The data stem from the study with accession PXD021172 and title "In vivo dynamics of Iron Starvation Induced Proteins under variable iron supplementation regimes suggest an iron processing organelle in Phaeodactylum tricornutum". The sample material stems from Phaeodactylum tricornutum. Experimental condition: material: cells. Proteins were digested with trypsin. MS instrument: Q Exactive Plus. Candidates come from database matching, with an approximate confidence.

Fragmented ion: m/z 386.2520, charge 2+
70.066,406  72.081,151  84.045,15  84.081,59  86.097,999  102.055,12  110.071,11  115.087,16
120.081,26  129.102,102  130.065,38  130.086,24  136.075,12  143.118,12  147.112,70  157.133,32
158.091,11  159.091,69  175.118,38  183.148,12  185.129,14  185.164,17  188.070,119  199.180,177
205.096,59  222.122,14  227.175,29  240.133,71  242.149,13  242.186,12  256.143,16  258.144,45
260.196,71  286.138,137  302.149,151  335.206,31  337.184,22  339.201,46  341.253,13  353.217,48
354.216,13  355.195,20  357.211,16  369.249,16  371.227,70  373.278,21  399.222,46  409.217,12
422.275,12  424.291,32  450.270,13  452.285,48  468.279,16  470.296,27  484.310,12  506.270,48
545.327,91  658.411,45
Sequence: LLGDIIK 0.95
Formula: C36H66N8O10
Calculated mass: 770.4902 Da
Error: -1.0 ppm
Share of listed intensity explained: 52%
Backbone bonds with an ion: 5 of 6
Protein match: Pyruvate carboxyltransferase domain-containing protein (PTTT1_LOCUS31708, A0A8J9T908)
Residues: 211-217
Species: Phaeodactylum tricornutum
Residues whose order the peaks leave open: G3-D4
Fragment assignments:
ion	m/z
immonium K-NH3	84.081
immonium L/I	86.097
y1-H2O	129.102
y1-NH3	130.086
y1	147.112
a2	199.180
b2	227.175
y2-H2O	242.186
y2	260.196
int(LGD)	286.138
a4	371.227
y3	373.278
b4	399.222
y4-H2O	470.296
y5	545.327
y6	658.411